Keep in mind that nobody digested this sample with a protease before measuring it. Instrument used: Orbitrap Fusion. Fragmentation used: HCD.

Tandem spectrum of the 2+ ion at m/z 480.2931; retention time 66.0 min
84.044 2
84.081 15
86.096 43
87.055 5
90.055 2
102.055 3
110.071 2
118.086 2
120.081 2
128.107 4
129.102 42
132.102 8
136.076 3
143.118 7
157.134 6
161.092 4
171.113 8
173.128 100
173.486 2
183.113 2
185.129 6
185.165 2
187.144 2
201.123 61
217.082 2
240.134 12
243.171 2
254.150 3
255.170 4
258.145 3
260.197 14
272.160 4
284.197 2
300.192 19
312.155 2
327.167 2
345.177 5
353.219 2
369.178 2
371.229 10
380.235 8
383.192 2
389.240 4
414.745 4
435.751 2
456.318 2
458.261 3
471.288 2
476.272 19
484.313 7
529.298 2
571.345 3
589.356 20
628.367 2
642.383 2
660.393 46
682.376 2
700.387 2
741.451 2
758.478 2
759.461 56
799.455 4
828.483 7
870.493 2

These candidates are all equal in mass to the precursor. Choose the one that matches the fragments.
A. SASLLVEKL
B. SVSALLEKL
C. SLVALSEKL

Result: C, SLVALSEKL.

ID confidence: almost certain
Fragment ions: Imm-E-H2O 84.044; Imm-K-NH3 84.081; Imm-L/I 86.096; Imm-E 102.055; y(1) 132.102; int. VA-CO 143.118; int. AL-CO 157.134; int. VA 171.113; a(2) 173.128; b(2)-H2O 183.113; int. AL 185.129; b(2) 201.123; int. SE 217.082; int. EK-H2O 240.134; y(2)-NH3 243.171; int. ALS-H2O 254.150; int. EK 258.145; y(2) 260.197; int. ALS 272.160; int. LVA 284.197; b(3) 300.192; int. SEK-H2O 327.167; int. SEK 345.177; b(4)-H2O 353.219; b(4) 371.229; y(7)++ 380.235; y(3) 389.240; b(8)++ 414.745; a(5) 456.318; y(4)-H2O 458.261; precursor-H2O++ 471.288; y(4) 476.272; b(5) 484.313; b(6) 571.345; y(5) 589.356; y(6)-H2O 642.383; y(6) 660.393; b(7)-H2O 682.376; b(7) 700.387; y(7)-H2O 741.451; y(7) 759.461; b(8) 828.483